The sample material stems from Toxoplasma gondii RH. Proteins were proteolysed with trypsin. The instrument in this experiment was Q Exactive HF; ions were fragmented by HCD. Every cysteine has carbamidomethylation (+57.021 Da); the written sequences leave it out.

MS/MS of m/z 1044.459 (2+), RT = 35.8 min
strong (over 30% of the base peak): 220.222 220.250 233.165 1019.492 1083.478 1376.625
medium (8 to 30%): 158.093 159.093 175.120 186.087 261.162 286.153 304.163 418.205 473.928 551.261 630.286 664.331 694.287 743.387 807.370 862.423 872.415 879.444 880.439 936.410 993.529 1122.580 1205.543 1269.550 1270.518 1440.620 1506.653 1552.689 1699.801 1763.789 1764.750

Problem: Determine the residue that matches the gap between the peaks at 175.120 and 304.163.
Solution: Gap of 129.043 observed, consistent with residue mass 129.043 for glutamate (E).

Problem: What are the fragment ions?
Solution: 175.120 y1 +R, 304.163 y2 +E, 418.205 y3 +N, 694.287 y5 +EM[+15.9949], 807.370 y6 +I, 936.410 y7 +E, 1083.478 y8 +F, 1269.550 y9 +W, 1440.620 y11 +GN, 261.162 b2 +FI, 158.093 y1-NH3, 286.153 y2-H2O, 872.415 y7-CH4SO, 630.286 b6-H2O, 1376.625 b12-H2O, 1506.653 b13-NH3, 233.165 a2, 159.093 immonium W

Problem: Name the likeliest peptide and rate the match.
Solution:
1. FISGNEGNWFEIEM[+15.9949]NER	99%

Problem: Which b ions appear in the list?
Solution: b2.

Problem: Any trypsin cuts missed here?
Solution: None.

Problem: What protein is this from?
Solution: Desmoglein-1 (DSG1, Q02413, Homo sapiens), residues 309 to 325.